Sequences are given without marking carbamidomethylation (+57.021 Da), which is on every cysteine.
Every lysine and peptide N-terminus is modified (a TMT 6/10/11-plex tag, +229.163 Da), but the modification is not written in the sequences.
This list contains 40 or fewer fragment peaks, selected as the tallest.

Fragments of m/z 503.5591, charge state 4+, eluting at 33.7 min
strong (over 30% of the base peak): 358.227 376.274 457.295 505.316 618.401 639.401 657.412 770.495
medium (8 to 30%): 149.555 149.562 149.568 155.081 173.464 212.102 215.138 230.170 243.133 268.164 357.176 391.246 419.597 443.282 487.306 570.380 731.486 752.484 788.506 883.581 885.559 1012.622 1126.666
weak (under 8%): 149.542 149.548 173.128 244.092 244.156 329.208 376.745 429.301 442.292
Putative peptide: QVLSILENPGLLEK (confident, 99%)
Mods: only the fixed ones; Molecular formula: C86[13C]8H161N19[15N]2O26; Precursor error: -2.9 ppm; Backbone bonds with an ion: 13 of 13; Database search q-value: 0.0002; Protein: Glutamate pyruvate transaminase (CTHT_0044020, G0S8Z8); Measured neutral mass: 2010.207 Da
Peak assignments: 155.081 internal PG | 212.102 internal NP | 215.138 internal LE-CO | 230.170 intact tag | 243.133 internal LE | 244.092 internal EN | 244.156 y2-H2O 2+ | 268.164 internal PGL | 357.176 internal LEN | 358.227 b1 | 376.274 y1 | 429.301 a2 | 443.282 y6 2+ | 457.295 b2 | 487.306 y2-H2O | 505.316 y2 | 570.380 b3 | 618.401 y3 | 639.401 b4-H2O | 657.412 b4 | 731.486 y4 | 752.484 b5-H2O | 770.495 b5 | 788.506 y5 | 883.581 b6 | 885.559 y6 | 1012.622 b7 | 1126.666 b8

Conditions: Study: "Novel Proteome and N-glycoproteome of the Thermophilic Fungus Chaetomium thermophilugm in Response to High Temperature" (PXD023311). The sample is from Thermochaetoides thermophila. Sample conditions: strain: CGMCC 3.17990; material: mycelium; medium: CCM medium; time: 3 days growth; temperature: 30, 50 and 55 °C mixed in one TMT set; fraction: 14. Digested with trypsin. Data were collected with HCD fragmentation on Q Exactive Plus.